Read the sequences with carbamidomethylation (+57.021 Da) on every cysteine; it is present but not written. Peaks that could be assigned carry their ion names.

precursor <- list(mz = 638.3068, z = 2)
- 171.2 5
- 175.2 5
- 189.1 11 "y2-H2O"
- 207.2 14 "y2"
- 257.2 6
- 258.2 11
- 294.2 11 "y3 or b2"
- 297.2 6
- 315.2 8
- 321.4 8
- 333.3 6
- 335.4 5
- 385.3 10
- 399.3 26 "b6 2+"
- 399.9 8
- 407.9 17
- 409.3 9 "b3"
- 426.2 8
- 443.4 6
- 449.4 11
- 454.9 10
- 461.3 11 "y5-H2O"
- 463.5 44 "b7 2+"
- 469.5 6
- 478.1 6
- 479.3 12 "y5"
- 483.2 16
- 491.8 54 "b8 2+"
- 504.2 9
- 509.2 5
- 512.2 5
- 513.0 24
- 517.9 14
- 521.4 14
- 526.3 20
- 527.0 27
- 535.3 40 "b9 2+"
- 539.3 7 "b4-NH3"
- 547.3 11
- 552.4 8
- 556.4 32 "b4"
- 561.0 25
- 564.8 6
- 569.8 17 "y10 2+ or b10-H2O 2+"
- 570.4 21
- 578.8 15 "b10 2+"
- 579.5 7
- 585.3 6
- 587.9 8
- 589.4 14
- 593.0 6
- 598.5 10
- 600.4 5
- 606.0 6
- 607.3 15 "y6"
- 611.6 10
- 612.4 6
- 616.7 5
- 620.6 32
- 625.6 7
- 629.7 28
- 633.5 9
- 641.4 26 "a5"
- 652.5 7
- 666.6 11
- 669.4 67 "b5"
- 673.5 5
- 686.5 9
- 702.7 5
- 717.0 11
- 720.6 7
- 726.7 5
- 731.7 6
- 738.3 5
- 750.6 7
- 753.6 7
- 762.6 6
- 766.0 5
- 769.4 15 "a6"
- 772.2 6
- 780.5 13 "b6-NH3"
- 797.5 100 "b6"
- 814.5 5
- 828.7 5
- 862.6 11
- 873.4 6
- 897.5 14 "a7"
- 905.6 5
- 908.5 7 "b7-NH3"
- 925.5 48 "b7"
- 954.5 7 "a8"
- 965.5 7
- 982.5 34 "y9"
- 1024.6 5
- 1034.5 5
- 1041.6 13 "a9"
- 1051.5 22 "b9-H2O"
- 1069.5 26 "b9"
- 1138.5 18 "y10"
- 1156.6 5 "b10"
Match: HRDFIQQGSST
Posterior probability: 95%
PTMs: none | Elemental formula: C53H82N18O19 | Calculated monoisotopic mass: 1274.6004 Da | Precursor mass error: -1.0 ppm | Protein: Phosphopantothenate--cysteine ligase isoform X1 (PPCS, A0A6J0SSV6) | Position in protein: 297-307 | Measured neutral mass: 1274.599 Da | Order taken from the database: none

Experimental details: In terms of species, the sample is from Pogona vitticeps. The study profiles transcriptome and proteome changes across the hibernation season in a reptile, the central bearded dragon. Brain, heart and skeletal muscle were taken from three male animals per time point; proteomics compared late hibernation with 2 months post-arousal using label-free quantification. Proteolysis was carried out with trypsin. The instrument used was Orbitrap Fusion Lumos. Low-resolution MS/MS; allow 0.5 m/z on fragment masses.